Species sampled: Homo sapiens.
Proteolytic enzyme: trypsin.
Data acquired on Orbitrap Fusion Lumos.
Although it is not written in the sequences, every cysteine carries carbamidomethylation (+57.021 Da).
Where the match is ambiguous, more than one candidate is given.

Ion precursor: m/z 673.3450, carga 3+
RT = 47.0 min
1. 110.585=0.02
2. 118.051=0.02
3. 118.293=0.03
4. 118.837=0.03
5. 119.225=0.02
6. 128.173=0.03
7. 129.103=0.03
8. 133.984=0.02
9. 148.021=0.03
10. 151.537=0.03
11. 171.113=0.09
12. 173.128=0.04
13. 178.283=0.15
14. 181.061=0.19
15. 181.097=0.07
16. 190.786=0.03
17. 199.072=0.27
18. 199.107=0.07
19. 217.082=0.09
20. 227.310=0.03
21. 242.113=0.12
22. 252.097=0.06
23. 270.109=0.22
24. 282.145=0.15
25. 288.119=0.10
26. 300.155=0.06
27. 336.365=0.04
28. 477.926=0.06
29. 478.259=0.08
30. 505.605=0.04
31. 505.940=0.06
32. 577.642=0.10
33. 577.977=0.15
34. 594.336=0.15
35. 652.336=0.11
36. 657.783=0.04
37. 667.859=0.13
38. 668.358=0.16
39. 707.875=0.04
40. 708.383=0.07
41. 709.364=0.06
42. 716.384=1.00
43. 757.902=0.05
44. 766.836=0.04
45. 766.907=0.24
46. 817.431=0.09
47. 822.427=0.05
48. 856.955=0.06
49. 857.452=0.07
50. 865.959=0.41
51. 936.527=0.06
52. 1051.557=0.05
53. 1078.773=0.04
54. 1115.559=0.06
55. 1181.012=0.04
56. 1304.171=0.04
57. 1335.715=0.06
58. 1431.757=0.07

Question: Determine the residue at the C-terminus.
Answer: Lysine, i.e. K.

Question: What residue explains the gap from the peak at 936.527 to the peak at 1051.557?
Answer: With a residue mass of 115.027, aspartate (D) matches the gap of 115.030.

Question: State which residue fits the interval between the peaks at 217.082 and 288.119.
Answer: Observed 71.037, residue mass 71.037, matched to alanine (A).

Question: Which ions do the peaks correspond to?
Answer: y5 (594.336), y6 (709.364), y8 (936.527), y9 (1051.557), y12^2+ (667.859), y13 (1431.757), y13^2+ (716.384), y14^2+ (766.907), y15^2+ (817.431), y16^2+ (865.959), y16^3+ (577.642), b2 (217.082), b3 (288.119), y1-H2O (129.103), y13-NH3^2+ (707.875), y14-H2O^2+ (757.902), y16-H2O^2+ (856.955), y16-NH3^2+ (857.452), b2-H2O (199.072), b3-H2O (270.109), internal PT-CO (171.113), internal PT-H2O (181.097), internal PT (199.107), internal PPS (282.145), internal PTT (300.155), y16^3+ isotope (577.977), y12^2+ isotope (668.358)

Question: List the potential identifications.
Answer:
#1 [+42.0106]-SSAPTTPPSVDKVDGFSRK, confident